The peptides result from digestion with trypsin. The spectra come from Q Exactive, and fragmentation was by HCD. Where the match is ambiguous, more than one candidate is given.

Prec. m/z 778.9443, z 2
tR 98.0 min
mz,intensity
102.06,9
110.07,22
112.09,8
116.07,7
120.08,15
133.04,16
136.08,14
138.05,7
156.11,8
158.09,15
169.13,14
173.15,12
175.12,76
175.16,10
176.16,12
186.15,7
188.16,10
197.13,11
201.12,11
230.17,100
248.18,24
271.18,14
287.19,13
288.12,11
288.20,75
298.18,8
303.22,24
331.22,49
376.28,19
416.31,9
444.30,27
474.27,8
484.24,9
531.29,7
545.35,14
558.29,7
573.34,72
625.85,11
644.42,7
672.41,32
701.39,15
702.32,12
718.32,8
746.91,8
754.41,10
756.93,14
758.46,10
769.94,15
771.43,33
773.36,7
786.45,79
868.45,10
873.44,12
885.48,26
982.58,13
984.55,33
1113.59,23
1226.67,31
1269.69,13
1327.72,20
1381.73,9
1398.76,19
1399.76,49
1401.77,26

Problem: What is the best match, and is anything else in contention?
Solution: (tmt)-TLEVNPVTGEIR
Posterior probability: 99%

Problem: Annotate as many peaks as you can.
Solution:
102.06,imm(E)
112.09,imm(R-17)
158.09,y1-17
169.13,int PV-28
175.12,y1
197.13,int PV
201.12,int VT
230.17,tag ion
271.18,y2-17
288.12,int TGE
288.20,y2
298.18,int PVT
303.22,a1
331.22,b1
416.31,a2
444.30,b2
474.27,y4
484.24,int PVTGE
545.35,a3
558.29,y5-17
573.34,b3
644.42,a4
672.41,b4
754.41,y7-17
758.46,a5
769.94,p-18^2
771.43,y7
786.45,b5
868.45,y8-17
885.48,y8
982.58,b7
984.55,y9
1113.59,y10
1226.67,y11
1269.69,b10